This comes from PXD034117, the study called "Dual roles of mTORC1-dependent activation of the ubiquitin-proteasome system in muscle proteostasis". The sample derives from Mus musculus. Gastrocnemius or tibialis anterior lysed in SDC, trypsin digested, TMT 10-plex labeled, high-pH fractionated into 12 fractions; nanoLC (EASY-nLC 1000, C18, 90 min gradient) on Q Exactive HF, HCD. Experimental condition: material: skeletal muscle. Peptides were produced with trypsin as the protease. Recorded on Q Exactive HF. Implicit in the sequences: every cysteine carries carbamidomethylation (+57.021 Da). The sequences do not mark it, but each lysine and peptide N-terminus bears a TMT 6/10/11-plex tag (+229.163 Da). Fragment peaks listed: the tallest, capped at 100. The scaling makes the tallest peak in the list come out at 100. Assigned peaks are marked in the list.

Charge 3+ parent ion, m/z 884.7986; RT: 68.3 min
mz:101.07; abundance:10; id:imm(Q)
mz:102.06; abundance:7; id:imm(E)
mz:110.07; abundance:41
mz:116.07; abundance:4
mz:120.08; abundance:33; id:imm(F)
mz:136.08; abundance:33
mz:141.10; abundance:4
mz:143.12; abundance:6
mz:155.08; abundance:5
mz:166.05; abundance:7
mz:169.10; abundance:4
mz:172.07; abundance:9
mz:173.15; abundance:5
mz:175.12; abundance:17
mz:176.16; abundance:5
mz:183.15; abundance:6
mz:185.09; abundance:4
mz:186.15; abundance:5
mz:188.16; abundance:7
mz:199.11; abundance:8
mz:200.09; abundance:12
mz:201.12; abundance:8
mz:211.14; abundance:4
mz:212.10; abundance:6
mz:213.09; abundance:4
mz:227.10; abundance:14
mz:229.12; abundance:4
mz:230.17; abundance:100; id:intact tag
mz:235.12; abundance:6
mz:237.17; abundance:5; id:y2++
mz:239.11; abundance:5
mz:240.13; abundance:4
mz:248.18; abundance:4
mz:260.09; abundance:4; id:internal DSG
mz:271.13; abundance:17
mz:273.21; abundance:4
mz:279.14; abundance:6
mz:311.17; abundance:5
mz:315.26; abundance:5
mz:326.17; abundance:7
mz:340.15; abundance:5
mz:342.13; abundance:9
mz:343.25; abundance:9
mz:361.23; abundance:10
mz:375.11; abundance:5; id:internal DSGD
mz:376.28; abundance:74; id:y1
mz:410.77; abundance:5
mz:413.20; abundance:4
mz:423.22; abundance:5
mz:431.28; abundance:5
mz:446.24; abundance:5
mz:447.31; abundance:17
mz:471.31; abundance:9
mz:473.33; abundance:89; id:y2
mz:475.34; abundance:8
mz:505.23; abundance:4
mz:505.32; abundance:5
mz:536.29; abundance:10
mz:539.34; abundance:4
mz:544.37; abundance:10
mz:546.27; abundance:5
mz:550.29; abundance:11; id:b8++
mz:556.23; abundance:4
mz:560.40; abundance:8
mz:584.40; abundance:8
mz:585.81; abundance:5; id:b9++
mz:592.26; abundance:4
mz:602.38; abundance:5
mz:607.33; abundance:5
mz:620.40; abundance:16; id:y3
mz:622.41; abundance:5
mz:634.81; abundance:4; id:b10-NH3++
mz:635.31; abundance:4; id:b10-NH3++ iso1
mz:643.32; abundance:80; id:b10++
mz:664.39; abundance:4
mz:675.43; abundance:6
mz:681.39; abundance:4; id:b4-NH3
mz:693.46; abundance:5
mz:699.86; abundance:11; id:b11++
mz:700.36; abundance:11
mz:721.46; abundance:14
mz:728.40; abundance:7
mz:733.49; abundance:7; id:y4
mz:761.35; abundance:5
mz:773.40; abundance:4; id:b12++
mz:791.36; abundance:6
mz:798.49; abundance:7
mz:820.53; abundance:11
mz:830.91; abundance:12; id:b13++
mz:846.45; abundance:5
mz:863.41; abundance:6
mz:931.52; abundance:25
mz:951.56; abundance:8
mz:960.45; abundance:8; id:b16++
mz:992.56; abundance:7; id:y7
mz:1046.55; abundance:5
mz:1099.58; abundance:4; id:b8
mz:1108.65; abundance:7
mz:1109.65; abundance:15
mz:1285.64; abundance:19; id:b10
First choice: SRPQTGNEADLFDSGDIFPK (confidence 0.99)
Modifications: only the fixed ones
Intensity explained: 47%
Cleavages seen: 10 of 19
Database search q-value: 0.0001
Protein: WASH complex subunit 2 (Washc2, Q6PGL7)
Location: 1114-1133
Observed mass: 2651.374 Da
Stretches of unproven order: S1-E8, S14-D16